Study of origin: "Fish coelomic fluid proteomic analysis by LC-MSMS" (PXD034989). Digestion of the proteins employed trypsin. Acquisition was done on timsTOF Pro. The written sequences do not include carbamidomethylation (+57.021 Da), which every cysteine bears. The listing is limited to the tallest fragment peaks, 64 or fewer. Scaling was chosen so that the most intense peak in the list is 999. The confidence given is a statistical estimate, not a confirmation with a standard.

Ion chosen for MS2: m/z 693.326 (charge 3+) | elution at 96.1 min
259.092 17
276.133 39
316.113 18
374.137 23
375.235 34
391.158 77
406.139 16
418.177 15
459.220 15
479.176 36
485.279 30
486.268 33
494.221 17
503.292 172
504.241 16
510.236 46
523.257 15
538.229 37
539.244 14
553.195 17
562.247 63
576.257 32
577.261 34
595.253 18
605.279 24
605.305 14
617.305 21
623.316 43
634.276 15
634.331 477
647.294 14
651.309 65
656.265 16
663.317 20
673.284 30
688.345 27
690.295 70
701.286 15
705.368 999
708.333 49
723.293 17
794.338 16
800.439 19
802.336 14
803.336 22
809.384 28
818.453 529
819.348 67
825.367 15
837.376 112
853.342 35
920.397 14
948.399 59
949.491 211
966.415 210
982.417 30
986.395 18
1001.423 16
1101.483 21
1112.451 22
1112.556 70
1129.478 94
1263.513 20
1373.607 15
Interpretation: FQDFLGEEYMIAMQSLR 99%
Modified residues: none
Molecular formula: C93H140N22O28S2
Bond coverage: 13 of 16
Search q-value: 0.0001
Neutral mass: 2076.956 Da
Residues whose order the peaks leave open: F1-Q2, S15-R17
Ion assignments:
* 375.235 = y3
* 503.292 = y4
* 634.331 = y5
* 705.368 = y6
* 818.453 = y7
* 949.491 = y8
* 1112.556 = y9
* 276.133 = b2
* 391.158 = b3
* 538.229 = b4
* 651.309 = b5
* 708.333 = b6
* 837.376 = b7
* 966.415 = b8
* 1129.478 = b9
* 1373.607 = b11
* 485.279 = y4-H2O
* 486.268 = y4-NH3
* 617.305 = y5-NH3
* 688.345 = y6-NH3
* 800.439 = y7-H2O
* 374.137 = b3-NH3
* 948.399 = b8-H2O
* 1112.451 = b9-NH3
* 510.236 = a4
* 623.316 = a5
* 809.384 = a7
* 1101.483 = a9
* 259.092 = internal EE
* 316.113 = internal GEE
* 418.177 = internal AMQS
* 479.176 = internal GEEY
* 504.241 = internal QDFL
* 553.195 = internal EEYM